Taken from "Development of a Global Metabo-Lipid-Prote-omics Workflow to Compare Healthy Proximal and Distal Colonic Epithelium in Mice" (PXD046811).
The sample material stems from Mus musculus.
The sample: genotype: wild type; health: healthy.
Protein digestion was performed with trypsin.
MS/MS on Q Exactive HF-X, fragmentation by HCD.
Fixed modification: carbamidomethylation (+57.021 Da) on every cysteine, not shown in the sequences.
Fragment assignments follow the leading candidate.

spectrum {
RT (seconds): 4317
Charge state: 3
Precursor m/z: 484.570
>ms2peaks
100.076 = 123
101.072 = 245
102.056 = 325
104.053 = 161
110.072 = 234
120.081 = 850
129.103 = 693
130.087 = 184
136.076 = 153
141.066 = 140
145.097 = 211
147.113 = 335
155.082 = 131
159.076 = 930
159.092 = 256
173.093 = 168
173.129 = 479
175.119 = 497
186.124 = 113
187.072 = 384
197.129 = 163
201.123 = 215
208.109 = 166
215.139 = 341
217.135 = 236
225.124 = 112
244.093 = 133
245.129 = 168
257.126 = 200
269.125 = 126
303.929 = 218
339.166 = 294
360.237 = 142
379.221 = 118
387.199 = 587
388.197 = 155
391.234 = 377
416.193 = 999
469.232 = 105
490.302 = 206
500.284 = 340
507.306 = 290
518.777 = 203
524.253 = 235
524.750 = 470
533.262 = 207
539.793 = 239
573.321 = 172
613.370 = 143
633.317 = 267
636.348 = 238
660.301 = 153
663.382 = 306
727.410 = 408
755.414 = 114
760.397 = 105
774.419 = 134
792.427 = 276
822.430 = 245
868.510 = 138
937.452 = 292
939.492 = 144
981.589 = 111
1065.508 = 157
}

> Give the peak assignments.
  101.072 Q immonium
  102.056 E immonium
  120.081 F immonium
  159.076 a2+
  159.092 W immonium
  175.119 y1+
  187.072 b2+
  360.237 y3+
  469.232 y7++
  507.306 y4+
  524.253 y8-H2O++
  524.750 y8-NH3++
  533.262 y8++
  633.317 y10++
  636.348 y5+
  822.430 y6+
  937.452 y7+
  1065.508 y8+

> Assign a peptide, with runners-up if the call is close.
  DASLQDWEFGKR (99%)

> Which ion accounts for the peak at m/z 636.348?
The signal at m/z 636.348 is annotated y5+: the last 5 residues (EFGKR), charge 1+.

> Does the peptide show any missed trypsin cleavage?
n = 1; after K11.

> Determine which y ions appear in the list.
y1, y3, y4, y5, y6, y7, y8 and y10.